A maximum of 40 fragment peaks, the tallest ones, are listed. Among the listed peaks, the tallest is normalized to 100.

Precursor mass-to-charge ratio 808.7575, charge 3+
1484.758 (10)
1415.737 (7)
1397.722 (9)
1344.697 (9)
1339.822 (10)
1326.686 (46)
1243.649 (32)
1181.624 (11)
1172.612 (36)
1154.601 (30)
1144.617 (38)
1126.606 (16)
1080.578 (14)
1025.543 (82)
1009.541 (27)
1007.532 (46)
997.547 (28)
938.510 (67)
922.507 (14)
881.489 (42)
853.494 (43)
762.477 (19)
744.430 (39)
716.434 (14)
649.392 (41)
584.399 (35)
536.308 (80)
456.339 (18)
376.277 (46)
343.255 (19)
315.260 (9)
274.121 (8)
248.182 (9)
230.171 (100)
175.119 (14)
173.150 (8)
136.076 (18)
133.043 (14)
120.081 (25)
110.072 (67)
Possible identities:
- (+229.16)-IIQC(+57.02)HGSFATASC(+57.02)LIC(+57.02)K(+229.16) 99%
Mods: a TMT 6/10/11-plex tag on the N-terminus, carbamidomethylation on C4, carbamidomethylation on C13, carbamidomethylation on C16 and a TMT 6/10/11-plex tag on K17 | Chemical formula: C99[13C]8H176N26[15N]2O29S3 | Calculated monoisotopic mass: 2423.2529 Da | Precursor error: -0.9 ppm | Explained intensity: 94% | Bond coverage: 16 of 16 | Organism: Homo sapiens | Measured neutral mass: 2423.251 Da
Fragment annotation:
  376.277 y1
  536.308 y2
  649.392 y3
  762.477 y4
  922.507 y5
  1009.541 y6
  1080.578 y7
  1181.624 y8
  343.255 b1
  456.339 b2
  584.399 b3
  744.430 b4
  881.489 b5
  938.510 b6
  1025.543 b7
  1172.612 b8
  1243.649 b9
  1344.697 b10
  1415.737 b11
  1007.532 b7-H2O
  1154.601 b8-H2O
  1326.686 b10-H2O
  1397.722 b11-H2O
  1484.758 b12-H2O
  315.260 a1
  716.434 a4
  853.494 a5
  997.547 a7
  1144.617 a8
  274.121 int(C(+57.02)L)
  110.072 H immonium
  120.081 F immonium
  133.043 C(cam) immonium
  230.171 tag ion

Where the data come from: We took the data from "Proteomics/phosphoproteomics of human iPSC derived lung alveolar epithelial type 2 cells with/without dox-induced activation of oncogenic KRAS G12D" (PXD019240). Sample source (organism): Homo sapiens. Sample details: strain: iPSC line with NKX2-1 GFP and SFTPC tdTomato reporters; material: iPSC-derived alveolar epithelial type 2 cells; genotype: doxycycline-inducible KRAS G12D in AAVS1; extract: whole proteome; tmt mix: doxycycline vs vehicle. Digestion of the proteins employed trypsin. What were the spectra measured on? Q Exactive HF-X. Fragment peaks have been charge-reduced to 1+ wherever their charge could be determined.